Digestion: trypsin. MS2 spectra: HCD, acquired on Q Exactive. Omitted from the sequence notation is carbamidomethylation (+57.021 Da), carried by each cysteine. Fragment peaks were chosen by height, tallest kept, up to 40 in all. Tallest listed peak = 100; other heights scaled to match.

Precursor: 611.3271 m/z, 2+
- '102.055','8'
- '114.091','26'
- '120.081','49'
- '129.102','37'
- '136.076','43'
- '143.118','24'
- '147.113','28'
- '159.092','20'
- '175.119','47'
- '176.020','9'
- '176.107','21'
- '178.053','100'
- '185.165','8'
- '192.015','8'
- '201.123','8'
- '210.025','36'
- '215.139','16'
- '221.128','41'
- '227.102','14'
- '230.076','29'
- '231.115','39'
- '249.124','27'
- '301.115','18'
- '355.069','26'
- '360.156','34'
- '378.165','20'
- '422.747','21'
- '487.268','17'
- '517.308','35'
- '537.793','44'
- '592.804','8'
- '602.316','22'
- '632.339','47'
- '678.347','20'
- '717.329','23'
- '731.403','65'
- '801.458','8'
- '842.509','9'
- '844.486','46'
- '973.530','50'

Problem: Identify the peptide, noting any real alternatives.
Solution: FTEIVDKVDR (confident, 99%)

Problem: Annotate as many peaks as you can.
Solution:
y1 175.119
y4 517.308
y5 632.339
y6 731.403
y7 844.486
y7^2 422.747
y8 973.530
y8^2 487.268
y9^2 537.793
b2 249.124
b3 378.165
b2-18 231.115
b3-18 360.156
a2 221.128
precursor-18^2 602.316
imm. E 102.055
imm. F 120.081

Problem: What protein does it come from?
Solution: Elongation factor 1-alpha (eef1a1, P0CT31, Dictyostelium discoideum), residues 360 to 369; it is shared, with other genes numbering 1.

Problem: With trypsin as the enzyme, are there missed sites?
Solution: n = 1; after K7.